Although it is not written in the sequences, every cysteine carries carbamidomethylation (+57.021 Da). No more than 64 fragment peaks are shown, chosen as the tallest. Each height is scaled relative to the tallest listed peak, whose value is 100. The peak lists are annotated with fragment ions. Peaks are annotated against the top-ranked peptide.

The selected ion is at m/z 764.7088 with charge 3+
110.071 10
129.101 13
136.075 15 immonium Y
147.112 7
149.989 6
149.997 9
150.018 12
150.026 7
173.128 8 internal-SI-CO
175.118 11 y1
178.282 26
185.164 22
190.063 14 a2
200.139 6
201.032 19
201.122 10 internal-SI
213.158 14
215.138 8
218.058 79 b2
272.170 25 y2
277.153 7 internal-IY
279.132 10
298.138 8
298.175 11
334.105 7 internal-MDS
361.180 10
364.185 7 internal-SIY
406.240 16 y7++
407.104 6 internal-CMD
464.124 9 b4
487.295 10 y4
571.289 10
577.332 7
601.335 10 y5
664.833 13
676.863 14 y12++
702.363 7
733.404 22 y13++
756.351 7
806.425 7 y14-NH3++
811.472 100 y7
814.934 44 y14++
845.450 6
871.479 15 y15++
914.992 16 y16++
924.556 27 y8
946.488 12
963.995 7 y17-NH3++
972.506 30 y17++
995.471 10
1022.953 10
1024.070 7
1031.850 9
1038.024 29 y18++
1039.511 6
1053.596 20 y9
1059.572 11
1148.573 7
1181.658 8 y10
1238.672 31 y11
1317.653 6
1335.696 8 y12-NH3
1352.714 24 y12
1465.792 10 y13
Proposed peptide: GCMDSIYLNGQELPLNSKPR, probability 99%
Elemental formula: C97H158N28O32S2 | Theoretical neutral mass: 2291.1038 Da | Mass error: +0.3 ppm | Explained intensity: 67% | Bond coverage: 16 of 19 | From protein: Protocadherin Fat 1 (FAT1, Q14517) | Residues: 3975-3994

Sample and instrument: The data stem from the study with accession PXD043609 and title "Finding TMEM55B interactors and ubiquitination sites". The sample comes from Homo sapiens. Sample conditions: strain: U2OS; material: cells; genotype: overexpression of TMEM55B-GFP; extract: GFP immunoprecipitation, gel bands. Digestion protease: trypsin. Fragmentation: HCD; instrument: Orbitrap Fusion Lumos.